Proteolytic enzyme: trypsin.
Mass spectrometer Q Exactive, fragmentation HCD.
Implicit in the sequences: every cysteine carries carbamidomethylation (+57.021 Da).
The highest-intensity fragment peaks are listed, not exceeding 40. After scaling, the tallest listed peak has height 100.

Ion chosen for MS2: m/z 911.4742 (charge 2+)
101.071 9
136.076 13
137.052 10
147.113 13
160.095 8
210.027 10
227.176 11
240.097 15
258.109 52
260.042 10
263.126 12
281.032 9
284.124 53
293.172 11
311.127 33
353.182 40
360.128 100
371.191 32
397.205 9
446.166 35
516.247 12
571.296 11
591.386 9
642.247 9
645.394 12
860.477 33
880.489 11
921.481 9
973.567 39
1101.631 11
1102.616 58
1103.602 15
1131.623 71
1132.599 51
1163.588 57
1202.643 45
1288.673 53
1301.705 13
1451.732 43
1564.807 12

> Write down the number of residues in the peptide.
Its length is 15 residues.

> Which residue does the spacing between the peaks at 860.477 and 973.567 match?
The spacing comes out at 113.090. That corresponds to leucine or isoleucine (L/I), residue mass 113.084.

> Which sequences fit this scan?
EQLYWELSQLTNGIK
Estimated probability: 99%

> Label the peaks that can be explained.
147.113,y1
645.394,y6
860.477,y8
973.567,y9
1102.616,y10
1288.673,y11
1451.732,y12
1564.807,y13
258.109,b2
371.191,b3
240.097,b2-H2O
353.182,b3-H2O
516.247,b4-H2O
101.071,immonium Q
136.076,immonium Y

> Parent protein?
Mucin-16 (MUC16, Q8WXI7), residues 12630 to 12644.

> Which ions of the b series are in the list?
b2 and b3.

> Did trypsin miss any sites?
Zero missed sites.

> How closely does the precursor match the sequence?
The m/z should be 911.4727 in theory, so the error is +1.6 ppm.